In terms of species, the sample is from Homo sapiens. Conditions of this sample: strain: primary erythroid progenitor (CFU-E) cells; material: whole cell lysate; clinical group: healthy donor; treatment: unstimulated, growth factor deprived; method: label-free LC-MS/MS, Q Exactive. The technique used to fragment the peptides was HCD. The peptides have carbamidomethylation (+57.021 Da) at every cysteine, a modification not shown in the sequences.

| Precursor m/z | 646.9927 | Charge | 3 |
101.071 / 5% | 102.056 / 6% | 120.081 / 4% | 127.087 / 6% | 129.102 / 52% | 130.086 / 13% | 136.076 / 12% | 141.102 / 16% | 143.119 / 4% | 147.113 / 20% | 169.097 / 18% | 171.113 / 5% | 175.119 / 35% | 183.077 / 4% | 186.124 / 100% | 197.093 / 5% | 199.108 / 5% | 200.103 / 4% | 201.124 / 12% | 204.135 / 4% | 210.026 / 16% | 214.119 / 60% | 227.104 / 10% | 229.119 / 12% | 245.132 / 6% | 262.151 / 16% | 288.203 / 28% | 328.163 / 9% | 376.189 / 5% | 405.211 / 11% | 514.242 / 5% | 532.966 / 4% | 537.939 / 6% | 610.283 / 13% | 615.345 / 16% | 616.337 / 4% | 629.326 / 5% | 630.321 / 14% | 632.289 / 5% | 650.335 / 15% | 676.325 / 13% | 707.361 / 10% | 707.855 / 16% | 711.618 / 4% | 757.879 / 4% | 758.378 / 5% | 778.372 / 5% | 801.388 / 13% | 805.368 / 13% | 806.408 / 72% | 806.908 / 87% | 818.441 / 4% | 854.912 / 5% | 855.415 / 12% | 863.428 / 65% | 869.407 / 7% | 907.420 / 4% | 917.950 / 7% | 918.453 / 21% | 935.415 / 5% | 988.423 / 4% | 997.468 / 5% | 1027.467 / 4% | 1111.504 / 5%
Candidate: NVNPTNTRPQSDTPEIR
Match probability: 99%
Bonds covered: 8 of 16; Source protein: Mitogen-activated protein kinase kinase kinase kinase 4 (MAP4K4, O95819); Position in protein: 903-919; Precursor neutral mass: 1937.956 Da
Fragment annotation: y1 = 175.119 | y2 = 288.203 | y5 = 615.345 | y11^2 = 650.335 | y12^2 = 707.361 | y13^2 = 757.879 | y14^2 = 806.408 | y14^3 = 537.939 | y15^2 = 863.428 | b2 = 214.119 | b3 = 328.163 | y15-NH3^2 = 854.912 | b2-NH3 = 197.093 | a2 = 186.124 | int(PT-CO) = 171.113 | int(PT) = 199.108 | int(PE) = 227.104 | Q immonium = 101.071 | E immonium = 102.056 | y13^2+i = 758.378 | y14^2+i = 806.908